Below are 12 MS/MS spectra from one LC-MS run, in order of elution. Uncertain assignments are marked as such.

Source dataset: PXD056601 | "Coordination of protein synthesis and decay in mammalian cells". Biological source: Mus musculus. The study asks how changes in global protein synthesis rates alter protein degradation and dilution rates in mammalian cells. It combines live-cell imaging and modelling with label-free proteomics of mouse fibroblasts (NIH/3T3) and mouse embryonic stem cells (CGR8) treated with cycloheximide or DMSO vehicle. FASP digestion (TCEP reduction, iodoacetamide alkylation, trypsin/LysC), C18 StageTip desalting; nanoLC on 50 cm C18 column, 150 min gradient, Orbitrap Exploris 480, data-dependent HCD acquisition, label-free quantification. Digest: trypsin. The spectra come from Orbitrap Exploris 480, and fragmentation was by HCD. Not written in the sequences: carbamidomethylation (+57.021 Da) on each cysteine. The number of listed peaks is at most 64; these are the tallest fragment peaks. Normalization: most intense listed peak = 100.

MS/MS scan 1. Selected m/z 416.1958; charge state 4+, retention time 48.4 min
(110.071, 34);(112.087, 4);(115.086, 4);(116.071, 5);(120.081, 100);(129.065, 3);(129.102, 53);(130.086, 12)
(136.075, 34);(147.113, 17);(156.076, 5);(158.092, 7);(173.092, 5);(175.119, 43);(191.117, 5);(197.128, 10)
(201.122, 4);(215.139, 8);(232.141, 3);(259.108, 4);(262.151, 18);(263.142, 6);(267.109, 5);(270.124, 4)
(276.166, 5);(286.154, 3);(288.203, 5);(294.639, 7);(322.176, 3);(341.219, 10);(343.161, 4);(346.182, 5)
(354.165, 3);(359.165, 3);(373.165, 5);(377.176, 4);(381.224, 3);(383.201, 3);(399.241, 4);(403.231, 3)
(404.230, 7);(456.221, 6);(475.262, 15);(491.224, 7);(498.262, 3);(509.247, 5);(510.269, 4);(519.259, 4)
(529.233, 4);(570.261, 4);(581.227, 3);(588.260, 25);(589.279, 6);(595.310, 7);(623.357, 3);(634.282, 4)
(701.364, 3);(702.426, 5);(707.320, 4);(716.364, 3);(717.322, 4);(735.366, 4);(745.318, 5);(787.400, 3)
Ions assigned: {"H immonium": 110.071, "R-NH3 immonium": 112.087, "F immonium": 120.081, "y1-NH3+": 158.092, "y1+": 175.119, "a2+": 191.117, "y2+": 262.151, "y7+++": 263.142, "internal EH": 267.109, "y5++": 294.639, "y3-H2O+": 359.165, "y3+": 377.176, "y4+": 491.224, "b9-NH3++": 529.233, "y5-H2O+": 570.261, "y6+": 716.364, "y7+": 787.400}
Peptide call: FAEEHNFAKPNDSR [almost certain, 99%]
Mods: none | Elemental formula: C72H104N22O24 | Theoretical neutral mass: 1660.7594 Da | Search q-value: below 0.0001

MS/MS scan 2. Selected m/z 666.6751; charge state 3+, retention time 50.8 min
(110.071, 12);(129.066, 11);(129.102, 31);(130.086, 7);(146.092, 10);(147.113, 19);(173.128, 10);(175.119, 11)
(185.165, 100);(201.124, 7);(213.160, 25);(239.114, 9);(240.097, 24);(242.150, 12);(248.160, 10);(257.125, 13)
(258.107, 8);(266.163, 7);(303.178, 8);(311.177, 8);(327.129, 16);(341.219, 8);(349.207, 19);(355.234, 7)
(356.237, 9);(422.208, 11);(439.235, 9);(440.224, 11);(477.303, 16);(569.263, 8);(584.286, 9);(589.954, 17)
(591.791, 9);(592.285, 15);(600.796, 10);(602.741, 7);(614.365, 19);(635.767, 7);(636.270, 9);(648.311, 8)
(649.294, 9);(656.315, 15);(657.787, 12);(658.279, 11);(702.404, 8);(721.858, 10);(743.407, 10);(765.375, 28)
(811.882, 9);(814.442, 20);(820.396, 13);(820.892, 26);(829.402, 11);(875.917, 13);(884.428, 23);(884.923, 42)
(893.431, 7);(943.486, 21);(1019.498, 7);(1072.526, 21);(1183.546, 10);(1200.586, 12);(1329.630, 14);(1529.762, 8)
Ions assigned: {"H immonium": 110.071, "y1-H2O+": 129.102, "y1-NH3+": 130.086, "y1+": 147.113, "internal SL-CO": 173.128, "a2+": 185.165, "internal SL": 201.124, "b2+": 213.160, "internal EQ-H2O": 240.097, "internal IQ": 242.150, "y2+": 248.160, "internal QQ": 257.125, "internal EQ": 258.107, "internal HK": 266.163, "b3+": 341.219, "y3+": 349.207, "y4+": 477.303, "y10-H2O++": 591.791, "y10-NH3++": 592.285, "y10++": 600.796, "y5+": 614.365, "y11-H2O++": 656.315, "y12++": 721.858, "y6+": 743.407, "y13++": 765.375, "y7+": 814.442, "y14-H2O++": 820.396, "y14-NH3++": 820.892, "y14++": 829.402, "y15-H2O++": 884.428, "y15-NH3++": 884.923, "y15++": 893.431, "y8+": 943.486, "y9+": 1072.526, "y10-NH3+": 1183.546, "y10+": 1200.586, "y11+": 1329.630}
Peptide call: VIQQSLEQEEAEHKTTK [almost certain, 99%]
Mods: none | Elemental formula: C84H140N24O32 | Theoretical neutral mass: 1997.0065 Da | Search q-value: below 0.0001

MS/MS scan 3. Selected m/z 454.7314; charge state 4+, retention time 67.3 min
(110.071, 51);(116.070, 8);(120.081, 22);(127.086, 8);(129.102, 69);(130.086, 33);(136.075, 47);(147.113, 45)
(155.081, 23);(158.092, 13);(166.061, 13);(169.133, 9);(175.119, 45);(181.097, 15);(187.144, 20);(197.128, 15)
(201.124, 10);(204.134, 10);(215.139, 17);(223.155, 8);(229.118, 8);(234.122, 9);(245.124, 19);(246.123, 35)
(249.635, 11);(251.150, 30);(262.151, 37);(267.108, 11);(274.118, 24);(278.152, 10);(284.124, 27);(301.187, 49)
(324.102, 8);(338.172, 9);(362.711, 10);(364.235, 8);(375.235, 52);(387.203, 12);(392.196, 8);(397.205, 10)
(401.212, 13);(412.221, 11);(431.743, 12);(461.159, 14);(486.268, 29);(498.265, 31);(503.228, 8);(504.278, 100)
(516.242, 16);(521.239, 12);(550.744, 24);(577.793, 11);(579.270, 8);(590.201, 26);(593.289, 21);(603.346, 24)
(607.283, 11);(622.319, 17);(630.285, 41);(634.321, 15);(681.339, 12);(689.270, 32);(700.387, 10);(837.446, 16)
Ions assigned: {"H immonium": 110.071, "Y immonium": 136.075, "y1-NH3+": 158.092, "y1+": 175.119, "y2-NH3+": 245.124, "y2+": 262.151, "internal PGE": 284.124, "b2+": 324.102, "y3+": 375.235, "internal PGEI": 397.205, "internal KPGE": 412.221, "b3+": 461.159, "y4-H2O+": 486.268, "y4+": 504.278, "b9++": 550.744, "b4+": 590.201, "y5+": 603.346, "b10++": 607.283, "b5+": 689.270}
Peptide call: YCHEVKPGEIVEISR [almost certain, 99%]
Mods: only the fixed ones | Elemental formula: C79H126N22O25S | Theoretical neutral mass: 1814.8985 Da | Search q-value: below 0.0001

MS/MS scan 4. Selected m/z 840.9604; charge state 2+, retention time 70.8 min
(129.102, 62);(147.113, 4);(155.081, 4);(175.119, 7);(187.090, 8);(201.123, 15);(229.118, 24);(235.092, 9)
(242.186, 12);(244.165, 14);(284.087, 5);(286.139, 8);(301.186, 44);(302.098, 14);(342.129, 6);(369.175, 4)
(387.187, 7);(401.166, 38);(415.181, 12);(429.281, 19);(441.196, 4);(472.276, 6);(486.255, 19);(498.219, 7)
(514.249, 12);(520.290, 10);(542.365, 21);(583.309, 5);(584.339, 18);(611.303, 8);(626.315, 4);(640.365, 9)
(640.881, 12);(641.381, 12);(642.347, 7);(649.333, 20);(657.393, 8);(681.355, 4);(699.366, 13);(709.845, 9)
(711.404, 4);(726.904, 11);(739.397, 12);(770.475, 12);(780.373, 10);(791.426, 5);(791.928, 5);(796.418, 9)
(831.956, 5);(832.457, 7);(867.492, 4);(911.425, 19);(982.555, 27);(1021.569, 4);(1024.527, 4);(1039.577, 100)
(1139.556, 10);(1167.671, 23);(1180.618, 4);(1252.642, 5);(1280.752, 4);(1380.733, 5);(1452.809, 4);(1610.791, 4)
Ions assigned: {"y1-H2O+": 129.102, "y1+": 147.113, "internal GP": 155.081, "a2+": 201.123, "b2+": 229.118, "internal LK": 242.186, "y2+": 244.165, "internal EGD-H2O": 284.087, "b3+": 286.139, "y3+": 301.186, "internal EGD": 302.098, "b4+": 401.166, "internal EGDL": 415.181, "y4+": 429.281, "internal PDID": 441.196, "a5+": 486.255, "b5+": 514.249, "y10++": 520.290, "y5+": 542.365, "y11++": 584.339, "y6-NH3+": 640.365, "y12++": 640.881, "y12++ isotope": 641.381, "b6+": 642.347, "y6+": 657.393, "b7-H2O+": 681.355, "b7+": 699.366, "y14++": 726.904, "y7+": 770.475, "y15++": 791.426, "y15++ isotope": 791.928, "b8+": 796.418, "parent-H2O++": 831.956, "parent-H2O++ isotope": 832.457, "y8-H2O+": 867.492, "y9+": 982.555, "y10-H2O+": 1021.569, "b10+": 1024.527, "y10+": 1039.577, "b11+": 1139.556, "y11+": 1167.671, "b12+": 1252.642, "y12+": 1280.752, "b13+": 1380.733, "y14+": 1452.809}
Peptide call: VEGDLKGPDIDIKGPK [highly likely, 85%] / VEGDIKGPEVDIKGPK [less likely, 15%]
Different peptides fit this precursor.
Mods: none | Elemental formula: C74H125N19O25 | Theoretical neutral mass: 1679.9094 Da | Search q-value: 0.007

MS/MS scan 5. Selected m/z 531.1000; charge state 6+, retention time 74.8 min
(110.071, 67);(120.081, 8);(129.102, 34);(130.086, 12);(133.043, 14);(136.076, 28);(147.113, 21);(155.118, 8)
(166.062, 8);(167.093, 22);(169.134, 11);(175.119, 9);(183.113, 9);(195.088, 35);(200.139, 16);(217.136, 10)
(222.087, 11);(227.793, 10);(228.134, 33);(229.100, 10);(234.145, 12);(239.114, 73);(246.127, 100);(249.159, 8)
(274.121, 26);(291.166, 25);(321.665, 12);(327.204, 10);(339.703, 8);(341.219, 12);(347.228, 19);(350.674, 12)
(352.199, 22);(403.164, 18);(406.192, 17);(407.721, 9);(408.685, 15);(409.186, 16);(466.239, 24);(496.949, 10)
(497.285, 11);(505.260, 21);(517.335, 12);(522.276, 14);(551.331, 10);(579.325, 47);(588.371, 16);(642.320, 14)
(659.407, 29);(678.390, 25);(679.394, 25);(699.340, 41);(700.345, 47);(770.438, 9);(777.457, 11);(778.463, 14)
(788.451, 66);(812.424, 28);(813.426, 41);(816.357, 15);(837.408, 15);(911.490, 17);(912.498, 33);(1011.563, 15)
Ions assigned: {"H immonium": 110.071, "F immonium": 120.081, "C(cam) immonium": 133.043, "Y immonium": 136.076, "y1+": 175.119}
Peptide call: HVAGHYISPFHDIPLKADCKEEHDIPR [about even, 50%]

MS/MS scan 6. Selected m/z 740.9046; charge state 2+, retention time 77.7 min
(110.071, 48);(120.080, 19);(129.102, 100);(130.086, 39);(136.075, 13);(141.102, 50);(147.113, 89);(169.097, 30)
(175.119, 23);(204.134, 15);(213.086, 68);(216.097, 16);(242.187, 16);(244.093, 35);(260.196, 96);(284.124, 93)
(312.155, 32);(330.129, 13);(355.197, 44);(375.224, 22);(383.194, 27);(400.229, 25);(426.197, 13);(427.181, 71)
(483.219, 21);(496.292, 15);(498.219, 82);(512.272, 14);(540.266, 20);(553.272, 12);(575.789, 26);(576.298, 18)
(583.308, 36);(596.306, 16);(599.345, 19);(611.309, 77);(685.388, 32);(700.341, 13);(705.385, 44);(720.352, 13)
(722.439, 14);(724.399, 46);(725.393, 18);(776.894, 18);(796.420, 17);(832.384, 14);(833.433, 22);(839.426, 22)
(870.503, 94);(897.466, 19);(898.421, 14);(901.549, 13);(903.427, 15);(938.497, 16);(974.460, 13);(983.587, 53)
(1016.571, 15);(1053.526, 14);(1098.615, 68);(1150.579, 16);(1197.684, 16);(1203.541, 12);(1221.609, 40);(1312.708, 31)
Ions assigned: {"y1-H2O+": 129.102, "y1-NH3+": 130.086, "a2+": 141.102, "y1+": 147.113, "b2+": 169.097, "internal PD": 213.086, "y2-H2O+": 242.187, "y2+": 260.196, "b3+": 284.124, "internal PDV": 312.155, "internal DVD": 330.129, "a4+": 355.197, "y3+": 375.224, "b4+": 383.194, "internal PNVD": 426.197, "internal PDVD": 427.181, "b5+": 498.219, "internal PDVDI": 540.266, "a6+": 583.308, "y11++": 599.345, "b6+": 611.309, "y6+": 685.388, "y13++": 705.385, "y7-H2O+": 724.399, "b8+": 796.420, "y8+": 870.503, "y9+": 983.587, "y10+": 1098.615, "y11+": 1197.684, "b12+": 1221.609, "y12+": 1312.708}
Peptide call: APDVDIKGPNVDIK [almost certain, 99%]
Mods: none | Elemental formula: C65H109N17O22 | Theoretical neutral mass: 1479.7933 Da | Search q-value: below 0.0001

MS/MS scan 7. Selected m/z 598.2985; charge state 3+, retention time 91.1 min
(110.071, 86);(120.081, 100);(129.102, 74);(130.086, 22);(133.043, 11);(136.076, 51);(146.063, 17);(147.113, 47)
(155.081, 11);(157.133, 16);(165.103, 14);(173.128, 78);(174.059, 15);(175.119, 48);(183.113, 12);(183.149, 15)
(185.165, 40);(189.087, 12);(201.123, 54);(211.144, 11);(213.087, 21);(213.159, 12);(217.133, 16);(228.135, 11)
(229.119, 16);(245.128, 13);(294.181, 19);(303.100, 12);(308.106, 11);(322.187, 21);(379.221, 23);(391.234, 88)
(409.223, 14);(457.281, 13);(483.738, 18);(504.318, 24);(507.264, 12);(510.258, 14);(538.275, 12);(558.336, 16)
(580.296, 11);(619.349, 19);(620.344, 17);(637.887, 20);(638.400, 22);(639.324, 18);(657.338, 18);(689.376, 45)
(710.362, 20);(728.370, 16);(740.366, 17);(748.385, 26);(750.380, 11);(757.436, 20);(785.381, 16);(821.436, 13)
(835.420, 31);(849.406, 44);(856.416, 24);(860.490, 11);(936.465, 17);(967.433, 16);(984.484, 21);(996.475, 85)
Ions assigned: {"H immonium": 110.071, "F immonium": 120.081, "y1-H2O+": 129.102, "y1-NH3+": 130.086, "y1+": 147.113, "a2+": 157.133, "y2+": 294.181, "b3+": 322.187, "y3+": 391.234, "b4+": 409.223, "y4+": 504.318, "b5-H2O+": 538.275, "y5+": 619.349, "b6-H2O+": 639.324, "b6+": 657.338, "b7-H2O+": 710.362, "b7+": 728.370, "y6+": 748.385, "y7+": 835.420, "y8+": 936.465}
Peptide call: ALHSFTAETSEDLPFK [almost certain, 99%]
Mods: none | Elemental formula: C81H121N19O27 | Theoretical neutral mass: 1791.8679 Da | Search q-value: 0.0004

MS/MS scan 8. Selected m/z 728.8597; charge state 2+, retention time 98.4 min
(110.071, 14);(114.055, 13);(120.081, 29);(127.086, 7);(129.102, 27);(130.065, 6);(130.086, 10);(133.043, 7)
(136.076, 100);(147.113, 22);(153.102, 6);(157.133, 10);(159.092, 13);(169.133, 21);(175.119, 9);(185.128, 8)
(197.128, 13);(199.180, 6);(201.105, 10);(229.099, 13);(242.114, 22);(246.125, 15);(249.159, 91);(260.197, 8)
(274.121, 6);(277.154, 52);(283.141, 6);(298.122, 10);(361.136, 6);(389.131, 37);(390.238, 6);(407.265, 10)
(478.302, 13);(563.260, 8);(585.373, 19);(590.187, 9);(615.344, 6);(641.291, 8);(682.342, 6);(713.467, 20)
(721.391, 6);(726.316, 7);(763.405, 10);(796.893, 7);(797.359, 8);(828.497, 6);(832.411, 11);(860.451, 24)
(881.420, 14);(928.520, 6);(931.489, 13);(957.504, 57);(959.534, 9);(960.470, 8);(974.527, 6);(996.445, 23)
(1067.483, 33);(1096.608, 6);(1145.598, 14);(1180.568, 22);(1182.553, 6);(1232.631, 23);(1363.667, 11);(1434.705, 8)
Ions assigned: {"F immonium": 120.081, "y1-H2O+": 129.102, "y1-NH3+": 130.086, "C(cam) immonium": 133.043, "Y immonium": 136.076, "y1+": 147.113, "internal LA-CO": 157.133, "internal LA": 185.128, "a2+": 249.159, "y2+": 260.197, "b2+": 277.154, "b3+": 390.238, "y3+": 407.265, "y4+": 478.302, "y6+": 721.391, "y7+": 881.420, "y8+": 996.445, "y9+": 1067.483, "y10+": 1180.568}
Peptide call: YLLADCNEAFIK [almost certain, 99%]
Mods: only the fixed ones | Elemental formula: C66H101N15O20S | Theoretical neutral mass: 1455.7068 Da | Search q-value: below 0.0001

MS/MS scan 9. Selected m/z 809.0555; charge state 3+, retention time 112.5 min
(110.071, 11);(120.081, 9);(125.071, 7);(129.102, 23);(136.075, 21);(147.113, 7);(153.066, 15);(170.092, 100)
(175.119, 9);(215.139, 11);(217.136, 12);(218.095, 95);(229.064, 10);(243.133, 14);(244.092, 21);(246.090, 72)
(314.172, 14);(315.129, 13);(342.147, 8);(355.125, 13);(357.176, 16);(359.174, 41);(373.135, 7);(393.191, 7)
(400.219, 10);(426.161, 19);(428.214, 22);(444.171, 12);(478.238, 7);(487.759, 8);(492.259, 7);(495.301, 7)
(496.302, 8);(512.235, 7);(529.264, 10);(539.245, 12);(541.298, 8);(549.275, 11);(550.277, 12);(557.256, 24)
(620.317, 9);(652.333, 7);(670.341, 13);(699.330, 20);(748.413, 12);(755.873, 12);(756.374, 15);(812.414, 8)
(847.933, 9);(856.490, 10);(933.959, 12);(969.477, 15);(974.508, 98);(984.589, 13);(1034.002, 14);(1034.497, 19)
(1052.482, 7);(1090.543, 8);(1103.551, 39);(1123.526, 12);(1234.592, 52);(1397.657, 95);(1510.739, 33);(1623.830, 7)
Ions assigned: {"Y immonium": 136.075, "y1+": 175.119, "internal IE-CO": 215.139, "a2+": 218.095, "b2-NH3+": 229.064, "internal IE": 243.133, "internal AGD": 244.092, "b2+": 246.090, "internal IEA": 314.172, "internal AGDA": 315.129, "b3-NH3+": 342.147, "internal GDAL": 357.176, "b3+": 359.174, "internal EAGD": 373.135, "y3+": 393.191, "y8++": 487.759, "y4+": 492.259, "y5+": 620.317, "y11++": 699.330, "y6+": 748.413, "y12++": 755.873, "y12++ isotope": 756.374, "y13++": 812.414, "y14++": 847.933, "y16++": 933.959, "y17++": 969.477, "y8+": 974.508, "y18++": 1034.002, "y18++ isotope": 1034.497, "y19++": 1090.543, "y9+": 1103.551, "y10+": 1234.592, "y11+": 1397.657, "y12+": 1510.739, "y13+": 1623.830}
Peptide call: NMIEAGDALIYMEPEKQVMSR [almost certain, 99%]
Mods: none | Elemental formula: C103H169N27O34S3 | Theoretical neutral mass: 2424.1487 Da | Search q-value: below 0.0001

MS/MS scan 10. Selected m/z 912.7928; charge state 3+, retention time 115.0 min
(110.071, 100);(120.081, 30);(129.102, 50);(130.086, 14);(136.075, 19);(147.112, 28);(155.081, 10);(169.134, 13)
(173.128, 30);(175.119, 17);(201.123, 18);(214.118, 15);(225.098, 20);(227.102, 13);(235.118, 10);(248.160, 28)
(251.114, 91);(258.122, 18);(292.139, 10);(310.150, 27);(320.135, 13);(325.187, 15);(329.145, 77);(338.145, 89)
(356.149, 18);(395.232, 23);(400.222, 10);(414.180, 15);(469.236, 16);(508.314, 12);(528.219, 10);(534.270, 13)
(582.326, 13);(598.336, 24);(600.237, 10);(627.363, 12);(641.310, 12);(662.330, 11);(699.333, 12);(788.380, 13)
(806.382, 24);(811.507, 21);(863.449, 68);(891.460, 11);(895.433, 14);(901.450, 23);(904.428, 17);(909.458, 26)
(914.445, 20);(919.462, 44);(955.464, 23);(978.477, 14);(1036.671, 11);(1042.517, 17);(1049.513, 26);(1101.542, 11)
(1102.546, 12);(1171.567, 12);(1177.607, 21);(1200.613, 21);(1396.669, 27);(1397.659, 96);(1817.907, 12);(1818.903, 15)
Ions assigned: {"H immonium": 110.071, "F immonium": 120.081, "y1-H2O+": 129.102, "y1-NH3+": 130.086, "y1+": 147.112, "internal PG": 155.081, "internal HS": 225.098, "internal PE": 227.102, "y2+": 248.160, "b2+": 251.114, "a3+": 310.150, "b3-H2O+": 320.135, "internal PVQ": 325.187, "b3+": 338.145, "y3+": 395.232, "internal PGMQ": 414.180, "y4+": 508.314, "internal PGMQN": 528.219, "b5+": 534.270, "internal PVQSGL": 582.326, "internal PGMQNL": 641.310, "b6+": 662.330, "b8+": 806.382, "y7+": 863.449, "b9-H2O+": 901.450, "y16++": 909.458, "b9+": 919.462, "y8+": 978.477, "y9+": 1049.513, "b22++": 1171.567, "y10+": 1177.607, "y16+": 1817.907, "y16+ isotope": 1818.903}
Peptide call: (ac)-AHSPVQSGLPGMQNLKADPEELFTK [almost certain, 99%]
Mods: acetylation on the N-terminus | Elemental formula: C120H190N32O39S | Theoretical neutral mass: 2735.3589 Da | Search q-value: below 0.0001

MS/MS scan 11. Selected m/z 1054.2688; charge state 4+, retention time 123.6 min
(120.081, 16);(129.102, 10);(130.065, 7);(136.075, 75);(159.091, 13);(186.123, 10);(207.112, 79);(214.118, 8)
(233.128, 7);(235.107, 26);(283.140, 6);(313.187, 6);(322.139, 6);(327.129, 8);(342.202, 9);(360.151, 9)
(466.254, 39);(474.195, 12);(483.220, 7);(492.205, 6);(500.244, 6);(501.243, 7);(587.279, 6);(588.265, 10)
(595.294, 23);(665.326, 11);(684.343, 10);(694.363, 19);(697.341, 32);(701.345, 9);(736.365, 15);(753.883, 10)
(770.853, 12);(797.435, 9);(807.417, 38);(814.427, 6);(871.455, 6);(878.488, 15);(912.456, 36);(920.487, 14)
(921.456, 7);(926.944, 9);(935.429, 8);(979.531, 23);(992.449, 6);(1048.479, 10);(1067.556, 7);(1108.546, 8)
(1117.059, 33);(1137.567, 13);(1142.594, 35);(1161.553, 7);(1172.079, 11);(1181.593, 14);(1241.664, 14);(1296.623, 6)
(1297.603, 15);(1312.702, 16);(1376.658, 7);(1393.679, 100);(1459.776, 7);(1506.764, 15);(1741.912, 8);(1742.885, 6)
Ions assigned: {"F immonium": 120.081, "Y immonium": 136.075, "W immonium": 159.091, "internal VN-CO": 186.123, "internal AY-CO": 207.112, "internal VN": 214.118, "internal AY": 235.107, "internal PAN": 283.140, "b3+": 313.187, "internal LVE": 342.202, "y4+": 466.254, "internal PYSGS": 492.205, "internal PANFA": 501.243, "y5+": 595.294, "b6+": 684.343, "y6+": 694.363, "b13++": 770.853, "b7+": 797.435, "y16++": 871.455, "y8+": 878.488, "b8+": 912.456, "b16++": 926.944, "y9+": 979.531, "y21-NH3++": 1108.546, "y21++": 1117.059, "b10+": 1137.567, "y10+": 1142.594, "y22-H2O++": 1172.079, "y11+": 1241.664, "b11+": 1297.603, "y12+": 1312.702, "y13+": 1459.776, "y16+": 1741.912}
Peptide call: ALQAYHLDPQCWGVNVQPYSGSPANFAVYTALVEPHGR isolated at M+1 [highly likely, 90%]
Mods: only the fixed ones | Elemental formula: C191H278N52O55S | Theoretical neutral mass: 4212.0276 Da

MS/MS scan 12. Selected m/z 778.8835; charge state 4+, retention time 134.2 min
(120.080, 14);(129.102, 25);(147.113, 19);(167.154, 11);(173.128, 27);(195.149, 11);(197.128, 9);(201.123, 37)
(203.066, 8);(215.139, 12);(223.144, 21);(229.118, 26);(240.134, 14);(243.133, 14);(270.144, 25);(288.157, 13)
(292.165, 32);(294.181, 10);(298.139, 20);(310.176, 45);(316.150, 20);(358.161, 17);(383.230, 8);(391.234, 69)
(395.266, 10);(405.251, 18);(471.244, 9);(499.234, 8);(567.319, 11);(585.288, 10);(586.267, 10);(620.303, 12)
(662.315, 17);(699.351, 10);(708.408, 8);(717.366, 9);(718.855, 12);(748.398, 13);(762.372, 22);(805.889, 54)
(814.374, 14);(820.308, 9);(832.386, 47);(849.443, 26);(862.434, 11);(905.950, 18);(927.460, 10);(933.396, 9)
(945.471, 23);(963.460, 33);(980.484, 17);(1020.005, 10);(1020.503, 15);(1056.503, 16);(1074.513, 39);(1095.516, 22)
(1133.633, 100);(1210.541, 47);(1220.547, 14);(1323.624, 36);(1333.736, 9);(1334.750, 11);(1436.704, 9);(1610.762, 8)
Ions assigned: {"F immonium": 120.080, "y1-H2O+": 129.102, "y1+": 147.113, "internal SI-CO": 173.128, "internal SI": 201.123, "internal DS": 203.066, "internal LE-CO": 215.139, "internal ID": 229.118, "b2-H2O+": 240.134, "internal LE": 243.133, "internal SLS-H2O": 270.144, "internal SLS": 288.157, "y2+": 294.181, "internal SID-H2O": 298.139, "internal SID": 316.150, "internal DLE": 358.161, "y3+": 391.234, "internal IDLE": 471.244, "b4-H2O+": 499.234, "b5-H2O+": 586.267, "y5+": 620.303, "y11++": 662.315, "b6-H2O+": 699.351, "b6+": 717.366, "y12++": 718.855, "y6+": 748.398, "y13++": 762.372, "y14++": 805.889, "b7-H2O+": 814.374, "b7+": 832.386, "y7+": 849.443, "y15++": 862.434, "y16++": 905.950, "b8-H2O+": 927.460, "b8+": 945.471, "y17++": 963.460, "y8+": 980.484, "y18++": 1020.005, "y18++ isotope": 1020.503, "b9-H2O+": 1056.503, "b9+": 1074.513, "y9+": 1095.516, "y10+": 1210.541, "y11+": 1323.624, "y12+": 1436.704, "y14+": 1610.762}
Peptide call: EKVCSIDLEIDSLSSLLDDMTKNDPFK [almost certain, 99%]
Mods: only the fixed ones | Elemental formula: C133H218N32O49S2 | Theoretical neutral mass: 3111.4992 Da | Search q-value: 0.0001